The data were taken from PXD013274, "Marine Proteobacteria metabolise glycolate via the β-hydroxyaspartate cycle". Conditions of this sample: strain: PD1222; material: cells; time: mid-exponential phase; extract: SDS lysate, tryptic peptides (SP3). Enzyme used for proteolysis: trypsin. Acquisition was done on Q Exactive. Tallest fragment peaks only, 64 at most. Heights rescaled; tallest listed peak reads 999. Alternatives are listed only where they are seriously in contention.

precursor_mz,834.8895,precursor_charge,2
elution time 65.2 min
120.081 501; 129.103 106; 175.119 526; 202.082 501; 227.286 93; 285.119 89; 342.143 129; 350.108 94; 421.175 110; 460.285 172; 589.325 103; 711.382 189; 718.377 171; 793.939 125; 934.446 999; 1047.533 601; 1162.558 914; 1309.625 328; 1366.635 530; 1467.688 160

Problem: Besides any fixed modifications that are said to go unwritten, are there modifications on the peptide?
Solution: No, nothing to report.

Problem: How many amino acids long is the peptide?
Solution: 15 residues in total.

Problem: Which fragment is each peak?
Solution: 175.119 is y1 +R, 460.285 is y4 +TLA, 589.325 is y5 +E, 718.377 is y6 +E, 934.446 is y8 +TD, 1047.533 is y9 +L, 1162.558 is y10 +D, 1309.625 is y11 +F, 1366.635 is y12 +G, 1467.688 is y13 +T, 202.082 is b2 +NS, 285.119 is b3-18, 342.143 is b4-18, 120.081 is immonium F

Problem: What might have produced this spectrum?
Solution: NSTGFDLTDEETLAR
Match confidence: near certain

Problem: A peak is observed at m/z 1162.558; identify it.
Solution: The identity of the m/z 1162.558 peak is y10: the last 10 residues (DLTDEETLAR), charge 1+.